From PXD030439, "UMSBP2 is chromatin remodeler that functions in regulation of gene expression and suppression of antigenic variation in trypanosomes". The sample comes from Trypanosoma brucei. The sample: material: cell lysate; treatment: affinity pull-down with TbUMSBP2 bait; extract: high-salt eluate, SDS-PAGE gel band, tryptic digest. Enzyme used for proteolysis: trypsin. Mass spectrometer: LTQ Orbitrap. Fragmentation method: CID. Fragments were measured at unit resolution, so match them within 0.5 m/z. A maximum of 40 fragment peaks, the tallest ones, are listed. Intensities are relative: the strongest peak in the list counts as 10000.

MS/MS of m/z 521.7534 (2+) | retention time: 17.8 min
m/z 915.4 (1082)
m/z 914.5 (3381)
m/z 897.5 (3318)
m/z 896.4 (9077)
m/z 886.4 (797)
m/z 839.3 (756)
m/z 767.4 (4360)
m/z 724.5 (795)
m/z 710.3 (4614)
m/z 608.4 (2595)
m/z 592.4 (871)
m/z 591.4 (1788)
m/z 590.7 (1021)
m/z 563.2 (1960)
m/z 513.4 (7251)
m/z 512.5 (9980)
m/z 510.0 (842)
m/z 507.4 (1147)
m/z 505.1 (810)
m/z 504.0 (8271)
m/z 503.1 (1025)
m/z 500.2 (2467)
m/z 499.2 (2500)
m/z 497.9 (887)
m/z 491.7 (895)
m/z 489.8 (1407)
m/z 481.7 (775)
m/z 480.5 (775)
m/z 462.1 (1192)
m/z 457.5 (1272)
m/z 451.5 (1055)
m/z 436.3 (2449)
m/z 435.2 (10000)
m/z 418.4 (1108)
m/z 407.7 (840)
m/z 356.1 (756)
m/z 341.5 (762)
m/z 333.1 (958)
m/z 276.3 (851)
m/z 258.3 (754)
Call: RYDQFGEK [firm, 99%]
Modifications: none
Calculated mass: 1041.4880 Da
Cleavages seen: 6 of 7
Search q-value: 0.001
From protein: Chaperone protein DnaJ, putative (30J2.30, Q585V4)
Protein's organism: Trypanosoma brucei
Observed mass: 1041.492 Da
Matched peaks: 258.3 = y2-H2O | 333.1 = y3 | 435.2 = b3 | 436.3 = b3 13C | 512.5 = prec-H2O^2 | 563.2 = b4 | 608.4 = y5 | 710.3 = b5 | 767.4 = b6 | 886.4 = y7 | 896.4 = b7 | 897.5 = b7 13C